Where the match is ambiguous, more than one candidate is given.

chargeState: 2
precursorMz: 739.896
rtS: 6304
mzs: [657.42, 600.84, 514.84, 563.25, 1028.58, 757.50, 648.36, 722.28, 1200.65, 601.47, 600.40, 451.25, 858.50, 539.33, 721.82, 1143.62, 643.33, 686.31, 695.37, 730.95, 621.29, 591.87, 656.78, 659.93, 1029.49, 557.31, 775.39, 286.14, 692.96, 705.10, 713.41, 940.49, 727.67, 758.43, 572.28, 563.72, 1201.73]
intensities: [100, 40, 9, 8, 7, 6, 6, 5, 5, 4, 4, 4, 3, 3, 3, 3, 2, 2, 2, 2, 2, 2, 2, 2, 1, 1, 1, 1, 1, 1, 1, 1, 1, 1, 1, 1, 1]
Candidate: (+304.21)-AYFATGIDGLF
Conf.: fairly high
Molecular formula: C65[13C]7H104N12[15N]2O19
Calculated mass: 1477.7778 Da
Matched intensity: 22%
Protein: glycerophosphodiester phosphodiesterase (KY5_1352c, A0A291Q3N0)
Protein's organism: Streptomyces formicae
Termini: one end was not made by the enzyme
Matched peaks: 451.25: y4; 722.28: y7; 539.33: b2; 686.31: b3; 757.50: b4; 858.50: b5; 1028.58: b7; 514.84: b7^2; 1143.62: b8; 1200.65: b9; 775.39: y8-H2O; 730.95: parent-H2O^2; 758.43: b4+i; 1029.49: b7+i; 1201.73: b9+i

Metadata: Species sampled: Streptomyces formicae. Recorded for this sample: material: whole-cell biomass; medium: SFM agar; time: 5 days growth. Proteins were subjected to digestion with trypsin. Instrument used: Orbitrap Eclipse. Fragmentation used: CID. Expect fragment mass errors of up to 0.5 m/z.